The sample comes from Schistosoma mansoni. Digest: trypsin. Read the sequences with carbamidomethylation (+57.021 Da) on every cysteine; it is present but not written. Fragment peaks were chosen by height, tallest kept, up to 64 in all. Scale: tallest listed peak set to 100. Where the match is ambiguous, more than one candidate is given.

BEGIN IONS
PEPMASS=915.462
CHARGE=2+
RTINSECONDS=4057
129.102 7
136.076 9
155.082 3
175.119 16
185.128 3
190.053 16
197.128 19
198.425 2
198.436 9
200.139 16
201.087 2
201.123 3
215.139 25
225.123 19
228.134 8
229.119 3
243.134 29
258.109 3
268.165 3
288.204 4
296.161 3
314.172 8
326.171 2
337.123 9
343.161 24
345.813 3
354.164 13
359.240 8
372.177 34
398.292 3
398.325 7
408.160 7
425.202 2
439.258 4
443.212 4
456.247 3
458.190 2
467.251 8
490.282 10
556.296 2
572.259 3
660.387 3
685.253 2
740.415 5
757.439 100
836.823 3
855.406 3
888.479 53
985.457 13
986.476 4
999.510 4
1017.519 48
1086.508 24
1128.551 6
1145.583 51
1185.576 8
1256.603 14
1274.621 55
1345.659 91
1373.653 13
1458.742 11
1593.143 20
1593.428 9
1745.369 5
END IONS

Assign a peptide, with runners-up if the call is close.
EIEIAEQEMPGLMALR (0.99)

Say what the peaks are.
155.082 -> int. PG; 175.119 -> y(1); 185.128 -> int. IA; 201.087 -> int. AE; 215.139 -> a(2); 225.123 -> b(2)-H2O; 243.134 -> b(2); 258.109 -> int. EQ; 268.165 -> int. PGL; 288.204 -> y(2); 296.161 -> int. EIA-H2O; 314.172 -> int. EIA; 354.164 -> b(3)-H2O; 359.240 -> y(3); 372.177 -> b(3); 443.212 -> int. EIAE; 458.190 -> int. AEQE; 467.251 -> b(4)-H2O; 490.282 -> y(4); 556.296 -> b(5); 660.387 -> y(6); 740.415 -> y(7)-NH3; 757.439 -> y(7); 888.479 -> y(8); 999.510 -> y(9)-H2O; 1017.519 -> y(9); 1128.551 -> y(10)-NH3; 1145.583 -> y(10); 1256.603 -> y(11)-H2O; 1274.621 -> y(11); 1345.659 -> y(12); 1458.742 -> y(13)

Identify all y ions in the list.
y1, y2, y3, y4, y6, y7, y8, y9, y10, y11, y12 and y13.

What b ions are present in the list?
b2, b3 and b5.

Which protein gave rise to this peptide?
Adenosylhomocysteinase (A0A3Q0KJH3), residues 166 to 181 (shared; other genes: 1).